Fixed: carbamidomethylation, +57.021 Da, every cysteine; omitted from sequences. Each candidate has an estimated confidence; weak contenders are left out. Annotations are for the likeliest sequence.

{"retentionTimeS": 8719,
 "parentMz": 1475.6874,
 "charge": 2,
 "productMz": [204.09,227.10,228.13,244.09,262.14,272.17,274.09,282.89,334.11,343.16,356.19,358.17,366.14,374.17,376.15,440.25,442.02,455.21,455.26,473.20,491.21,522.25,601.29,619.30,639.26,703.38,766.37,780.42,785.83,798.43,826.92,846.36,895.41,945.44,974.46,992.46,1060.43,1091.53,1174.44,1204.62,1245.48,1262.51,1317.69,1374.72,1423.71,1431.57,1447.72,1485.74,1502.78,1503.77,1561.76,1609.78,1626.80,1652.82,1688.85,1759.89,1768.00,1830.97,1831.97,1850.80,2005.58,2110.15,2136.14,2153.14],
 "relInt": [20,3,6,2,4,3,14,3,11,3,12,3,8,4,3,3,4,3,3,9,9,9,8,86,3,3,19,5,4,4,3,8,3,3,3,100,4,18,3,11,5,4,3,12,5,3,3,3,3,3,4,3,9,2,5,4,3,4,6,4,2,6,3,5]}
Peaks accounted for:
| m/z | ion |
|---|---|
| 262.14 | y2 |
| 522.25 | y4 |
| 619.30 | y5 |
| 766.37 | y6 |
| 895.41 | y7 |
| 992.46 | y8 |
| 1091.53 | y9 |
| 1204.62 | y10 |
| 1317.69 | y11 |
| 1374.72 | y12 |
| 1502.78 | y13 |
| 1688.85 | y14 |
| 1759.89 | y15 |
| 228.13 | b2 |
| 356.19 | b3 |
| 455.26 | b4 |
| 1060.43 | b9 |
| 1262.51 | b11 |
| 601.29 | y5-H2O |
| 974.46 | y8-H2O |
| 1485.74 | y13-NH3 |
| 1174.44 | b10-NH3 |
| 1245.48 | b11-NH3 |
| 227.10 | internal-PE |
| 343.16 | internal-QVD |
| 358.17 | internal-PPY |
| 374.17 | internal-PEF |
| 376.15 | internal-PYD |
| 473.20 | internal-PPYD |
Plausible peptides:
1. NIQVDESNCMAWQGIIVPEFPPYDK (near certain)
PTMs: only the fixed ones
Formula: C132H196N32O41S2
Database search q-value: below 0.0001
Protein: E2 ubiquitin-conjugating enzyme (ube2l3a, A0A671TQB6)
Species: Sparus aurata
Observed mass: 2949.360 Da
Residues whose order the peaks leave open: N1-I2, D5-C9, P22-Y23, D24-K25

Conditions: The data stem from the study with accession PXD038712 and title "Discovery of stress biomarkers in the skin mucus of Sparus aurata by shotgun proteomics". Species sampled: Sparus aurata. Experimental condition: material: skin mucus; treatment: hypoxia. The proteins had been digested by trypsin. Instrument of acquisition: Q Exactive.